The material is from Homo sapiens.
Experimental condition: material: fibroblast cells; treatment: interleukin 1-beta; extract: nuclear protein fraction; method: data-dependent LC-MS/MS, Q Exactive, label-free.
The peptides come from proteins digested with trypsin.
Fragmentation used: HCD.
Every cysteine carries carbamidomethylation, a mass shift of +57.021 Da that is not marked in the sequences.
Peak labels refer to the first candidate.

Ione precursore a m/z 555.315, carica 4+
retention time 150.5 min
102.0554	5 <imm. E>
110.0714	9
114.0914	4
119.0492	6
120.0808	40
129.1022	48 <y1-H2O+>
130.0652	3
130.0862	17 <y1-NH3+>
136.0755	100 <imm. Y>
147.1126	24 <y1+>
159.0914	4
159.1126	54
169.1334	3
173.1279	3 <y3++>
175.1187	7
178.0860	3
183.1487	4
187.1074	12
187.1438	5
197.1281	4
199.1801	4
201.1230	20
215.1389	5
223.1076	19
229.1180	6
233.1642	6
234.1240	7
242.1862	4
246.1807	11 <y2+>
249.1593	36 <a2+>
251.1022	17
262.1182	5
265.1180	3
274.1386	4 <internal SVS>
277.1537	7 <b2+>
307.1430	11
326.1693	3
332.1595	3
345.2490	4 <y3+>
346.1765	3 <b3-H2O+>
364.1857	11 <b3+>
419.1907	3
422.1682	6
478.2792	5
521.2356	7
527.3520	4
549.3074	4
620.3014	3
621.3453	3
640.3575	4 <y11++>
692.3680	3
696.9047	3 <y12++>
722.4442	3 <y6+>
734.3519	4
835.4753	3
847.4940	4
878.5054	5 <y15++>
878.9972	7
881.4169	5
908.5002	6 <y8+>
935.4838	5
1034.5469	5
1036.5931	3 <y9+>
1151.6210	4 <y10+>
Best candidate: LYSVSYLLKDKGEYTLVVK (0.99)
Monoisotopic mass: 2217.2297 Da
Source protein: Filamin-A (FLNA, P21333)
Residues: 2613-2631
Organism: Homo sapiens
Precursor neutral mass: 2217.231 Da
Order not shown by the fragments: L1-Y2, S5-L7, G12-E13, Y14-L16